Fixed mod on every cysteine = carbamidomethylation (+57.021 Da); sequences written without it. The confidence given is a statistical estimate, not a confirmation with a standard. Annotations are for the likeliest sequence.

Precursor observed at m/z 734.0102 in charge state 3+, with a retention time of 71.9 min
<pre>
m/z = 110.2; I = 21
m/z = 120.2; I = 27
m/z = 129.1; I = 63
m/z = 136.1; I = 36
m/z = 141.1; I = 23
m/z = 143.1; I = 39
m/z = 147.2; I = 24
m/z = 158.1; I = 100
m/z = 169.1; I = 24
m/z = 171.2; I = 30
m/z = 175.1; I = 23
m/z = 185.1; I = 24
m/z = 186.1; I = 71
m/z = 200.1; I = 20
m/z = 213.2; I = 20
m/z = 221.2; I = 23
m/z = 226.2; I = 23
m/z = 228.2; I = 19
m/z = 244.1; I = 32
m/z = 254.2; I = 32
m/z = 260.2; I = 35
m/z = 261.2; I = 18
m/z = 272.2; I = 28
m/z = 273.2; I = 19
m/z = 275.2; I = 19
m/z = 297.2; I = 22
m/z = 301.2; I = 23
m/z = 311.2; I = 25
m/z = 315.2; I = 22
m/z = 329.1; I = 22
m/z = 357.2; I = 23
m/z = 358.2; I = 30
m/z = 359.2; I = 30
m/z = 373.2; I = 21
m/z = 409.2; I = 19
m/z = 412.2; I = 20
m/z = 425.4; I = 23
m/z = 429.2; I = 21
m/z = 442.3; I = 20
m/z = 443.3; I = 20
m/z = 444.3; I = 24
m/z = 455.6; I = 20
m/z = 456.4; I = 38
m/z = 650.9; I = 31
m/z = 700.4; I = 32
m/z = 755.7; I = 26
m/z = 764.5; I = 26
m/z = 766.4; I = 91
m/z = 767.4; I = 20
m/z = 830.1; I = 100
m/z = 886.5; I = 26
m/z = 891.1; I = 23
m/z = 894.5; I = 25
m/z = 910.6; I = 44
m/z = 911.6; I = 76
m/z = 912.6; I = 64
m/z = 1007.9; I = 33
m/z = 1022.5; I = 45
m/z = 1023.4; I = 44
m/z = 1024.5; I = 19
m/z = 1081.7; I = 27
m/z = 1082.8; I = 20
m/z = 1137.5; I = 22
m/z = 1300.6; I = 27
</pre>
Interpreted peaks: 175.1 [y1 +R]; 409.2 [y3 +YA]; 766.4 [y6 +PME]; 894.5 [y7 +K]; 1022.5 [y9 +GA]; 1137.5 [y10 +D]; 1300.6 [y11 +Y]; 650.9 [y11++]; 700.4 [y12++ +V]; 764.5 [y13++ +Q]; 830.1 [y14++ +M]; 886.5 [y15++ +I]; 1007.9 [y18++ +GDA]; 186.1 [b2 +NA]; 358.2 [b4 +GD]; 429.2 [b5 +A]; 228.2 [y2-H2O]; 169.1 [b2-NH3]; 226.2 [b3-NH3]; 412.2 [b5-NH3]; 158.1 [a2]; 136.1 [imm. Y]; 767.4 [y6 M+1]
Matches:
1. NAGDAIMQVYDGAKPMEYAR [99%]
Modifications: none
Mass error: -0.0 ppm
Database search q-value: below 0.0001
Neutral mass: 2199.009 Da
Order not fixed by the main ion series: N1-A2, G3-D4, G12-A13, P15-E17, Y18-A19

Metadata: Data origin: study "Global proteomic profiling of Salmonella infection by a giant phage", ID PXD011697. The sample analysed here came from Salmonella phage SPN3US. The sample: material: cells; medium: M9CA medium with glucose. The digest was prepared with trypsin. The mass spectrometer was Orbitrap Fusion Lumos. Fragments were measured at unit resolution, so match them within 0.5 m/z.